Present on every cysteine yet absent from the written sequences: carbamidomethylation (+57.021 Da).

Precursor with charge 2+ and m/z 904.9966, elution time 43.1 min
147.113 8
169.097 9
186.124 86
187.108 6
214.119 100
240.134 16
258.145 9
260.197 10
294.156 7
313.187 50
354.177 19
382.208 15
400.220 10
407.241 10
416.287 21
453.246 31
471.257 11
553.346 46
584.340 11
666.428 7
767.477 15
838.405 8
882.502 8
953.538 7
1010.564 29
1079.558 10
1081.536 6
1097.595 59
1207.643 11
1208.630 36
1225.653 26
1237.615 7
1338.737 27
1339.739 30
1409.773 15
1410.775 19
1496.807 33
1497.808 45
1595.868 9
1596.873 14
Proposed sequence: NVVSALQSGAN(deam)TIHGVLK, 99%
Elemental formula: C78H133N23O26 | Cleavages seen: 15 of 17 | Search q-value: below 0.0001 | Measured neutral mass: 1807.979 Da | Order not fixed by the main ion series: N1-V2, G15-V16
Annotated peaks:
214.12: b2+
186.12: a2+
1097.60: y11+
313.19: b3+
553.35: y5+
1497.81: y15+ iso1
1208.63: y12-NH3+
1496.81: y15+
453.25: b5-H2O+
1339.74: y13+ iso1
1010.56: y10+
1338.74: y13+
1225.65: y12+
416.29: y4+
1410.78: y14+ iso1
240.13: VSA-H2O internal
382.21: b4-H2O+
767.48: y7+
1409.77: y14+
1596.87: y16+ iso1
1207.64: y12-H2O+
584.34: b6+
471.26: b5+
400.22: b4+
407.24: IHGV internal
260.20: y2+
1595.87: y16+
169.10: VS-H2O internal
258.15: VSA internal
147.11: y1+
882.50: y8+
666.43: y6+
953.54: y9+
294.16: HGV internal
187.11: VS internal

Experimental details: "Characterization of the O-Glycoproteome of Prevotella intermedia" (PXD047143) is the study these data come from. The sample derives from Prevotella intermedia ATCC 25611 = DSM 20706. Recorded for this sample: strain: ATCC 25611. The sample was digested using trypsin. Data acquired on Orbitrap Fusion Lumos.